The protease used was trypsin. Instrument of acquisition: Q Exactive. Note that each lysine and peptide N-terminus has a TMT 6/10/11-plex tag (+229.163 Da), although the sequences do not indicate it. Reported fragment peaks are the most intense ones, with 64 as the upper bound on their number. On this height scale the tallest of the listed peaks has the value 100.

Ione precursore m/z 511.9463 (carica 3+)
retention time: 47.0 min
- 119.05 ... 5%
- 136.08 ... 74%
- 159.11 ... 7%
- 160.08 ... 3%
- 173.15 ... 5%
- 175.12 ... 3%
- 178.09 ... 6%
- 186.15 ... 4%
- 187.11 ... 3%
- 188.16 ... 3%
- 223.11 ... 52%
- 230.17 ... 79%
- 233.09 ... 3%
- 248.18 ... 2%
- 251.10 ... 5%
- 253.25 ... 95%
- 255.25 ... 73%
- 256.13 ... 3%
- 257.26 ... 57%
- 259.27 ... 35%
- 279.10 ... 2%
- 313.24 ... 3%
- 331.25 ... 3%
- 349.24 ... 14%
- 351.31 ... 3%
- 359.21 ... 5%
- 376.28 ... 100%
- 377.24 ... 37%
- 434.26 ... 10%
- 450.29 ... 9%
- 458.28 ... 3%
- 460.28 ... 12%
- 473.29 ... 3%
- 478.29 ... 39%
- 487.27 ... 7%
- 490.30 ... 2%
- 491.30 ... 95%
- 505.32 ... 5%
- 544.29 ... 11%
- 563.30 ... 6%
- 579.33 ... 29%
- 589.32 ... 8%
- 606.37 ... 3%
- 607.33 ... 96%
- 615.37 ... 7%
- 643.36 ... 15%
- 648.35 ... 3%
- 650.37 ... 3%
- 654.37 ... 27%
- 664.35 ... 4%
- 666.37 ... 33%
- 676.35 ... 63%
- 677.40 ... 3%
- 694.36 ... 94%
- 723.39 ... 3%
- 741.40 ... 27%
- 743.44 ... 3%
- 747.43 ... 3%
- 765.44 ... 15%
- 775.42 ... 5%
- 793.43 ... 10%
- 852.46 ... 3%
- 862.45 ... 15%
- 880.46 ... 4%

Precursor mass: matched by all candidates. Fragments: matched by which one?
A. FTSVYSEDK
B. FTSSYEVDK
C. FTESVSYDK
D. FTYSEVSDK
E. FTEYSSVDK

Answer: C
Matched fragment ions of the b and y series: 4 for A, 4 for B, 10 for C, 5 for D and 6 for E.

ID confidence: very high, 99%
Ions assigned: 376.28 -> y1, 491.30 -> y2, 654.37 -> y3, 741.40 -> y4, 377.24 -> b1, 478.29 -> b2, 607.33 -> b3, 694.36 -> b4, 793.43 -> b5, 880.46 -> b6, 473.29 -> y2-H2O, 723.39 -> y4-H2O, 460.28 -> b2-H2O, 589.32 -> b3-H2O, 676.35 -> b4-H2O, 775.42 -> b5-H2O, 862.45 -> b6-H2O, 349.24 -> a1, 450.29 -> a2, 579.33 -> a3, 666.37 -> a4, 765.44 -> a5, 852.46 -> a6, 159.11 -> SV-CO internal, 187.11 -> SV internal, 223.11 -> SY-CO internal, 233.09 -> SY-H2O internal, 251.10 -> SY internal, 279.10 -> YD internal, 136.08 -> immonium Y, 230.17 -> tag ion